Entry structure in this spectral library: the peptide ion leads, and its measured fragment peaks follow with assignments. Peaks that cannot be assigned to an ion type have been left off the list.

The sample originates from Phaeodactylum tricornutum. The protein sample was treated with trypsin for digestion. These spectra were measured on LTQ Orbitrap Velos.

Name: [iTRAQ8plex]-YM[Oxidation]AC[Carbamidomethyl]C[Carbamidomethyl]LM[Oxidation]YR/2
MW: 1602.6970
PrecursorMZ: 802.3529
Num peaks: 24
112.087 14 immonium R-NH3
133.043 34 immonium C(cam)
136.076 42 immonium Y
158.092 23 y1-NH3
175.119 93 y1
305.210 36 cleaved tag
321.155 35 y2-NH3
338.182 43 y2
421.220 26 y3-CH4SO
434.152 12 int. C[Carbamidomethyl]C[Carbamidomethyl]L
440.279 100 a1
468.274 79 b1
534.304 17 y4-CH4SO
551.310 27 b2-CH4SO
615.311 16 b2
622.347 19 b3-CH4SO
686.342 12 b3
694.332 36 y5-CH4SO
782.384 14 b4-CH4SO
854.365 38 y6-CH4SO
925.401 77 y7-CH4SO
942.413 16 b5-CH4SO
1055.496 12 b6-CH4SO
1072.430 20 y8-CH4SO
Assignment confidence: 99%